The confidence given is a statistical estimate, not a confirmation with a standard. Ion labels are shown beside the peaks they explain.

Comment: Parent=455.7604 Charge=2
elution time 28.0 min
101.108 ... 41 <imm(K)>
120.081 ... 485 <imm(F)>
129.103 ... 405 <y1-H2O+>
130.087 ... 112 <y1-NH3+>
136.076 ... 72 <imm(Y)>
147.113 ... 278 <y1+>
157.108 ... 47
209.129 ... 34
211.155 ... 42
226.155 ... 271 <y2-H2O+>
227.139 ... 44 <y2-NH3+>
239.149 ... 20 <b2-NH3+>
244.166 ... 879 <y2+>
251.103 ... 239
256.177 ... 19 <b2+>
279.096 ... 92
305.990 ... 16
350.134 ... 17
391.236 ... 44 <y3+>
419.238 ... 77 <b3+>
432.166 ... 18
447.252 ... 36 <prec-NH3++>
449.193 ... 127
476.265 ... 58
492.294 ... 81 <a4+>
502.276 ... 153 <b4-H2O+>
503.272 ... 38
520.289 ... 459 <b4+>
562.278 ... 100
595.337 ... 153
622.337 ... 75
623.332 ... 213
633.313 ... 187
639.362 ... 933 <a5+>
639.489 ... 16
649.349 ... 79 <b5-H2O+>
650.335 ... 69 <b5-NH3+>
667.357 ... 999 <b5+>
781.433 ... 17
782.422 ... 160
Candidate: RVYTFPK (near certain, 99%)
Elemental formula: C44H67N11O10
Calculated mass: 909.5072 Da
Explained intensity: 77%
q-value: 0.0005
Protein's organism: Clostridioides difficile
Neutral mass: 909.506 Da

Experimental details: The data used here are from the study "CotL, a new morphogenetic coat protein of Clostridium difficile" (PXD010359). Organism: Clostridioides difficile 630. Sample conditions: strain: 630; material: spores; extract: total spore proteins, urea 8 M. Protease: trypsin. Acquired on Q Exactive HF with HCD.